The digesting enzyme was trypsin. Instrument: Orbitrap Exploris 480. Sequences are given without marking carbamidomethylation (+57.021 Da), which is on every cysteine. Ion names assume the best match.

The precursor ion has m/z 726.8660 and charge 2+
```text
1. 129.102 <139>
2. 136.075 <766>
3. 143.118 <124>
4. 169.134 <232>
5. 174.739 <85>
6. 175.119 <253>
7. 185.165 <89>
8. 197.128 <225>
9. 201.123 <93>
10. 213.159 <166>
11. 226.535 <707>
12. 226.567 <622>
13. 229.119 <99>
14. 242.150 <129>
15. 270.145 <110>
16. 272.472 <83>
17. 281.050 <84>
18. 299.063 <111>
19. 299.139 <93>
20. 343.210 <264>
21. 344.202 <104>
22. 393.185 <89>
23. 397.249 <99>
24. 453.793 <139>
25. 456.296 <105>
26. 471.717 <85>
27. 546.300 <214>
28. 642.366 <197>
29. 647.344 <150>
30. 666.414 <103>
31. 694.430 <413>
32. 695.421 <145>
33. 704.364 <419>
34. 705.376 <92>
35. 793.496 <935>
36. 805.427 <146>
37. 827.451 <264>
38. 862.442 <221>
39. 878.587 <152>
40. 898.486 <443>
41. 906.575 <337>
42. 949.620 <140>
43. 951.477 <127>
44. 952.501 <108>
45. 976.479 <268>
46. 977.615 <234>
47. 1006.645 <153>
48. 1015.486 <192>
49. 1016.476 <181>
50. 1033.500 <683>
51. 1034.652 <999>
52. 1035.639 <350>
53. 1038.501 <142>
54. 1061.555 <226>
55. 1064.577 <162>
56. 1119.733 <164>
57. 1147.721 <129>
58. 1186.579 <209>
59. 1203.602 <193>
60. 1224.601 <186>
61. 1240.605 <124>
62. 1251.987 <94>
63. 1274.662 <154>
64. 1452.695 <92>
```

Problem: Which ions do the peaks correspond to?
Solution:
- y1, 175.119
- y3, 343.210
- y4, 456.296
- y5, 642.366
- y7, 827.451
- y8, 898.486
- y9, 1061.555
- y10, 1224.601
- b2, 229.119
- a2, 201.123
- Y immonium, 136.075

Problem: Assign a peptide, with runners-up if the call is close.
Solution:
* LDYYANAWLPAR: 0.99

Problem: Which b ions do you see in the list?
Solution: b2.

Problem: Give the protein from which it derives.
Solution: Metal-dependent protein hydrolase (DAEQUDRAFT_719831, A0A165UB25, Daedalea quercina), residues 264 to 275; it is shared, with other genes numbering 1.